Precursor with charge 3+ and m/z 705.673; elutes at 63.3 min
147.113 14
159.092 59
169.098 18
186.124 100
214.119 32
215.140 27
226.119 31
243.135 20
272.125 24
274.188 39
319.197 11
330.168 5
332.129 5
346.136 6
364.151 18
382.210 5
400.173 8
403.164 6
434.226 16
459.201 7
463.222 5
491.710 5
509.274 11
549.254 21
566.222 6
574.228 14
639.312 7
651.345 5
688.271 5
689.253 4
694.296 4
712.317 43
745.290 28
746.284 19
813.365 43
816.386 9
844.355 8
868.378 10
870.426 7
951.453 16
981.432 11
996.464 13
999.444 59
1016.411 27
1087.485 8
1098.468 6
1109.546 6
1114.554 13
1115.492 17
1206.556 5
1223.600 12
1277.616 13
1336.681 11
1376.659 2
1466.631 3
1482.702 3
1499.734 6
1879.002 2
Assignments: 147.113 (y1); 509.274 (y4); 868.378 (y7); 996.464 (y8); 1109.546 (y9); 1223.600 (y10); 1336.681 (y11); 1499.734 (y12); 951.453 (y16^2); 214.119 (b2); 1206.556 (y10-NH3); 1482.702 (y12-NH3); 186.124 (a2); 272.125 (internal AEA); 332.129 (internal EAM); 364.151 (internal DTF); 403.164 (internal AEAM)
Peptide call: NVAEAMYLNIKDEDTFNK
How sure: very strong, 99%
PTMs: none
Monoisotopic mass: 2113.9990 Da
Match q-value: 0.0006
Order not fixed by the main ion series: N1-V2, A3-M6, D12-D14, T15-N17

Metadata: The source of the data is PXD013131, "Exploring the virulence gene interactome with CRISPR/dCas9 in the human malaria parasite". Species of origin: Plasmodium falciparum 3D7. Proteins were proteolysed with trypsin. MS/MS on Q Exactive HF-X, fragmentation by HCD.